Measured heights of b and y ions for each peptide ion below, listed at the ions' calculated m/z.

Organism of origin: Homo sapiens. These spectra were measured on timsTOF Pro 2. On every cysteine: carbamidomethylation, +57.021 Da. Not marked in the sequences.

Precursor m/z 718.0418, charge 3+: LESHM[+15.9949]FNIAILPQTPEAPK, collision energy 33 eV
243.1339[59%] "b(2)"
530.2501[100%] "b(9) 2+"
541.2980[85%] "y(5)"
696.3983[87%] "y(13) 2+"
761.3287[45%] "b(6)"
867.4570[96%] "y(8)"
980.5411[50%] "y(9)"
988.4557[35%] "b(8)"
1059.4928[76%] "b(9)"

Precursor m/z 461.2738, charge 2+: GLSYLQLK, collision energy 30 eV
258.1448[30%] "b(3)"
260.1969[54%] "y(2)"
388.2554[26%] "y(3)"
501.3395[99%] "y(4)"
664.4028[49%] "y(5)"
751.4349[100%] "y(6)"
775.4349[30%] "b(7)"

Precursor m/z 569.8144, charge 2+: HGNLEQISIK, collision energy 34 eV
309.1306[19%] "b(3)"
347.2289[91%] "y(3)"
422.2146[57%] "b(4)"
460.3130[63%] "y(4)"
551.2573[63%] "b(5)"
588.3715[70%] "y(5)"
679.3158[66%] "b(6)"
717.4141[35%] "y(6)"
792.3999[57%] "b(7)"
830.4982[54%] "y(7)"
879.4319[38%] "b(8)"
944.5411[83%] "y(8)"
992.5160[54%] "b(9)"
1001.5626[100%] "y(9)"

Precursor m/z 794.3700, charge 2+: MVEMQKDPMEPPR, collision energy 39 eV
360.1588[100%] "b(3)"
369.2245[76%] "y(3)"
491.1992[77%] "b(4)"
619.2578[57%] "b(5)"
726.3604[49%] "y(6)"
747.3528[41%] "b(6)"
841.3873[48%] "y(7)"
969.4822[81%] "y(8)"
1097.5408[39%] "y(9)"
1357.6239[33%] "y(11)"